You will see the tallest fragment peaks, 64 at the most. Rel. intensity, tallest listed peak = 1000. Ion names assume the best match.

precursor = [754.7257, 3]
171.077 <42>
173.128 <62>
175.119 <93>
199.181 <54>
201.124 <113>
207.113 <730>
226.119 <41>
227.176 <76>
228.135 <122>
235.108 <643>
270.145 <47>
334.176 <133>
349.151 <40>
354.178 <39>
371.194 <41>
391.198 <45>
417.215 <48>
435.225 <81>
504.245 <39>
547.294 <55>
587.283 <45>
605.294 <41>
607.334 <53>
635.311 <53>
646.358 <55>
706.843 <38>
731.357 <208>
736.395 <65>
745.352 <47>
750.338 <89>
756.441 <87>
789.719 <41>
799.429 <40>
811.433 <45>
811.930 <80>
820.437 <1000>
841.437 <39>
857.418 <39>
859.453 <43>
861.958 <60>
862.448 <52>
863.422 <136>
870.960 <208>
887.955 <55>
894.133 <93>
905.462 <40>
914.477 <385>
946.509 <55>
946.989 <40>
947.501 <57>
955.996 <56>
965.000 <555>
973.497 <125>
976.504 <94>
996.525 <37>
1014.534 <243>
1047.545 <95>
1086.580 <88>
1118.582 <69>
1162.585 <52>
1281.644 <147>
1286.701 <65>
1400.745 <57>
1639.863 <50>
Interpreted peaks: {"731.357": "y6", "859.453": "y7", "973.497": "y8", "1086.580": "y9", "1286.701": "y11", "1400.745": "y12", "736.395": "y13(2+)", "1639.863": "y15", "820.437": "y15(2+)", "870.960": "y16(2+)", "914.477": "y17(2+)", "965.000": "y18(2+)", "1014.534": "y19(2+)", "235.108": "b2", "334.176": "b3", "435.225": "b4", "841.437": "y7-H2O", "811.433": "y15-H2O(2+)", "811.930": "y15-NH3(2+)", "861.958": "y16-H2O(2+)", "862.448": "y16-NH3(2+)", "955.996": "y18-H2O(2+)", "417.215": "b4-H2O", "504.245": "b5-H2O", "605.294": "b6-H2O", "207.113": "a2", "173.128": "int(VT-CO)", "199.181": "int(LI-CO)", "201.124": "int(VT)", "227.176": "int(LI)", "228.135": "int(IN)", "270.145": "int(TPA)", "354.178": "int(PAAN)"}
Suggested sequence: SFVTSTPAANSLINKPQ[+0.9840]EQTK
Probability: 0.55
Close rivals: SFVTSTPAANSLINKPQEQ[+0.9840]TK, 0.40
Too few site-determining ions to place the modification firmly.
Source protein: E3 SUMO-protein ligase RanBP2 (Nup358, A0A0B4K7J2) | Position in protein: 1470-1490 | Species: Drosophila melanogaster | Measured neutral mass: 2261.155 Da

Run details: organism=Drosophila melanogaster. Conditions of this sample: strain: S2R+; material: cells; genotype: control knockdown (lacZ dsRNA). The proteins had been digested by trypsin. Mass spectrometer: Q Exactive Plus. Fragmentation method: HCD.